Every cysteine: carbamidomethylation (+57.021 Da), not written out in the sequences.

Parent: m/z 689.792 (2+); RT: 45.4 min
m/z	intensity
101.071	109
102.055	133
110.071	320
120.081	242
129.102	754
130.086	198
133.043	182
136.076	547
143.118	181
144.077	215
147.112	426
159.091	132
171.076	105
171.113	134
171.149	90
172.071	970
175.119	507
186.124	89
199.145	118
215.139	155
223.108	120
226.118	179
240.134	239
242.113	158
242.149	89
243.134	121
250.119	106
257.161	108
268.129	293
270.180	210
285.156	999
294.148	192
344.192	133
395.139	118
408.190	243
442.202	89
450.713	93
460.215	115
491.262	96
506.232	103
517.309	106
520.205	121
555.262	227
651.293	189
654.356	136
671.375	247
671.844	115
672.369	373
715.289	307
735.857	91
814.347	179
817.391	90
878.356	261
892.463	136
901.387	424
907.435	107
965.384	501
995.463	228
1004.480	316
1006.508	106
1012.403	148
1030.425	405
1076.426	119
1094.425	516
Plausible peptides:
- NGLESYCFNM[Oxidation]K | 99%
Modifications: oxidation on M10 | Chemical formula: C58H87N15O20S2 | Theoretical neutral mass: 1377.5693 Da | Explained intensity: 62% | Backbone bonds with an ion: 9 of 10 | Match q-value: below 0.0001 | Species: Nasonia vitripennis | Measured neutral mass: 1377.569 Da | Order taken from the database: N1-G2
Peaks accounted for:
- y1, 147.112
- y2, 294.148
- y3, 408.190
- y4, 555.262
- y5, 715.289
- y6, 878.356
- y7, 965.384
- y8, 1094.425
- b2, 172.071
- b3, 285.156
- y1-H2O, 129.102
- y1-NH3, 130.086
- y3-CH4SO, 344.192
- y4-CH4SO, 491.262
- y5-CH4SO, 651.293
- y7-CH4SO, 901.387
- y8-CH4SO, 1030.425
- y8-H2O, 1076.426
- b3-NH3, 268.129
- a2, 144.077
- a3, 257.161
- internal GL-CO, 143.118
- internal GL, 171.113
- internal LE-CO, 215.139
- internal LE, 243.134
- Imm-E, 102.055
- Imm-F, 120.081
- Imm-C(cam), 133.043
- Imm-Y, 136.076

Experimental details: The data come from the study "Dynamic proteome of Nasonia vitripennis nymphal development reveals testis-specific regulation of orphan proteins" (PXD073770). The sample comes from Nasonia vitripennis. Enzyme used for proteolysis: trypsin. Which instrument? Q Exactive HF.